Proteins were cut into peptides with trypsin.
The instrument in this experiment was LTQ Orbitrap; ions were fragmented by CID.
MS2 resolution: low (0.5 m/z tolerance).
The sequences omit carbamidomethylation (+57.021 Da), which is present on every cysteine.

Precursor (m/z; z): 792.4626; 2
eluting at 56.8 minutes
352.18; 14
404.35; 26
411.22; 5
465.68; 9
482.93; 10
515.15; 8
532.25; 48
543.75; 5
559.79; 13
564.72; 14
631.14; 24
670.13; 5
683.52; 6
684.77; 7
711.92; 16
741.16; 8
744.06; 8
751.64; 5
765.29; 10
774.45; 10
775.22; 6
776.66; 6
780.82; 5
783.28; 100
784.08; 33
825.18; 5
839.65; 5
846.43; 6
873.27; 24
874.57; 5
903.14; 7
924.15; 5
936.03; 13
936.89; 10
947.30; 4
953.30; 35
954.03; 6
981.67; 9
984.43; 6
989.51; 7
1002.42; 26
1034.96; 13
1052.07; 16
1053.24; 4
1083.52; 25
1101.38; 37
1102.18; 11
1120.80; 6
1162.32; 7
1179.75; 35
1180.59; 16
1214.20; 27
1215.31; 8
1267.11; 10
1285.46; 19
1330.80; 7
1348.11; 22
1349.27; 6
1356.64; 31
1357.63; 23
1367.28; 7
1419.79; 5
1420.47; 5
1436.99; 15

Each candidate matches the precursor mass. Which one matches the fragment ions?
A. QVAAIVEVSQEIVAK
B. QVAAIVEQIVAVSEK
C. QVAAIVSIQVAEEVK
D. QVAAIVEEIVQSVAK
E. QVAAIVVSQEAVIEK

QVAAIVEEIVQSVAK, labeled D. The b and y ions that match come to 8 for A, 8 for B, 5 for C, 12 for D and 7 for E.

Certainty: firm
Peak identities:
ion	m/z
b4-H2O+	352.18
b5+	482.93
y5-NH3+	515.15
y5+	532.25
y6+	631.14
y7+	744.06
p-H2O++	783.28
y8+	873.27
b9+	953.30
y9-H2O+	984.43
y9+	1002.42
y10-H2O+	1083.52
y10+	1101.38
y10+ 13C	1102.18
y12+	1285.46
y13+	1356.64
y13+ 13C	1357.63
b14-H2O+	1419.79
b14-NH3+	1420.47